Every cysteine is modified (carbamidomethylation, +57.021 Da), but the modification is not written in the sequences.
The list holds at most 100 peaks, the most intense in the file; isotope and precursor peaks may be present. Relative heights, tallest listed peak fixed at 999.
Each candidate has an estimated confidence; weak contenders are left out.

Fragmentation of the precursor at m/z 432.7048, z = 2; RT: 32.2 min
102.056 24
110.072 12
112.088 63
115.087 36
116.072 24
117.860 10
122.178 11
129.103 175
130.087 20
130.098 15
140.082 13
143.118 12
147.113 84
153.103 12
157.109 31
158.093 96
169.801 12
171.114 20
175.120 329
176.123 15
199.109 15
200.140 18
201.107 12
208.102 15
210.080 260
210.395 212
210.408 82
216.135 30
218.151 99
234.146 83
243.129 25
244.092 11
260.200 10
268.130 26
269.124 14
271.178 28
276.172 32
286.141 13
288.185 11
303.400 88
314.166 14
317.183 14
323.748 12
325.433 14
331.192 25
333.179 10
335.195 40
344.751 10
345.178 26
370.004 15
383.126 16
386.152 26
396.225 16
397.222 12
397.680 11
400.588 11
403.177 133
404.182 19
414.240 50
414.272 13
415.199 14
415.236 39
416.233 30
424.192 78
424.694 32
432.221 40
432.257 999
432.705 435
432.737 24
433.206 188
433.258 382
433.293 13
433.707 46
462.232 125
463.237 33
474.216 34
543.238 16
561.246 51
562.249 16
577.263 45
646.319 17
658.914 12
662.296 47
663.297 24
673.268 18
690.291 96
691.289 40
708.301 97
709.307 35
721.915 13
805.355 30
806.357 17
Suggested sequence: RMDASER 0.99
Calculated monoisotopic mass: 863.3919 Da
Cleavages seen: 6 of 6
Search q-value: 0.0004
Observed mass: 863.395 Da
Interpreted peaks: Imm-E = 102.06, Imm-R-NH3 = 112.09, y1-H2O = 157.11, y1-NH3 = 158.09, y1 = 175.12, y1 iso1 = 176.12, b3-NH3 = 386.15, b3 = 403.18, b3 iso1 = 404.18, precursor-NH3++ = 424.19, precursor-NH3++ iso1 = 424.69, precursor++ = 432.71, precursor++ iso1 = 433.21, precursor++ iso2 = 433.71, y4 = 462.23, y4 iso1 = 463.24, b4 = 474.22, b5-H2O = 543.24, b5 = 561.25, b5 iso1 = 562.25, y5 = 577.26, a6 = 662.30, a6 iso1 = 663.30, b6-NH3 = 673.27, b6 = 690.29, b6 iso1 = 691.29, y6 = 708.30, y6 iso1 = 709.31

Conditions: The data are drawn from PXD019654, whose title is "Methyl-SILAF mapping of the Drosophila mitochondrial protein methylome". Species sampled: Drosophila melanogaster. Enzyme used for proteolysis: trypsin. Dissociation method: HCD.